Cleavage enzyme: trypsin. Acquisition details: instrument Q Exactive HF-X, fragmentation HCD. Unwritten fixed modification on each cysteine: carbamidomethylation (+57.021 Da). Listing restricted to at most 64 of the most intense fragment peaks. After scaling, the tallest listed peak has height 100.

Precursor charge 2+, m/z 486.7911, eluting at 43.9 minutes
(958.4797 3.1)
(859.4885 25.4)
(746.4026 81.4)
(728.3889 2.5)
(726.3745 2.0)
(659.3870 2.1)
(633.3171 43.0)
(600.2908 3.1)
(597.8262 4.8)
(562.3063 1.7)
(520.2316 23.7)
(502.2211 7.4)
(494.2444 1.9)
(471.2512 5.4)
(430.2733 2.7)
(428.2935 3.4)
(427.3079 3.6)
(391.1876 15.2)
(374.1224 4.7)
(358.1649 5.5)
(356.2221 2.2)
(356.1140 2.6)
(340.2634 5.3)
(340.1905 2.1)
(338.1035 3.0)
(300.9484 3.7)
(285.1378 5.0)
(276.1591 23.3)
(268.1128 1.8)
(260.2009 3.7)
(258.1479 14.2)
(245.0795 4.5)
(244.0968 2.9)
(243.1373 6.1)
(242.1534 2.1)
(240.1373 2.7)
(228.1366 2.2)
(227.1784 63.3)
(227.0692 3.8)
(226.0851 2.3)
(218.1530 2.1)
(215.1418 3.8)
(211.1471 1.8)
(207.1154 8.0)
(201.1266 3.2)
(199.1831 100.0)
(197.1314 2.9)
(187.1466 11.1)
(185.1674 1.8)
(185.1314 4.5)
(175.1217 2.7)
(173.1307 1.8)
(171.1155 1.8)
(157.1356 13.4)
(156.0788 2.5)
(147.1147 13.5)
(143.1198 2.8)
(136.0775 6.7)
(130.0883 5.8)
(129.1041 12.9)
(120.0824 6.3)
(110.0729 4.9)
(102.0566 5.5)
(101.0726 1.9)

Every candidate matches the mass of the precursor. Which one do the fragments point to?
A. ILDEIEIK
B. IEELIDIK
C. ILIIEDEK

Choose C, ILIIEDEK. Matching b and y ions: 6 for A, 4 for B and 9 for C.

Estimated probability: 99%
Matched peaks: 102.0566 is E immonium, 129.1041 is y1-18, 130.0883 is y1-17, 147.1147 is y1, 199.1831 is a2, 215.1418 is internal IE-28, 227.0692 is internal ED-18, 227.1784 is b2, 243.1373 is internal IE, 245.0795 is internal ED, 258.1479 is y2-18, 276.1591 is y2, 340.2634 is b3, 356.1140 is internal EDE-18, 356.2221 is internal IIE, 358.1649 is internal IED, 374.1224 is internal EDE, 391.1876 is y3, 471.2512 is internal IIED, 502.2211 is y4-18, 520.2316 is y4, 633.3171 is y5, 728.3889 is y6-18, 746.4026 is y6, 859.4885 is y7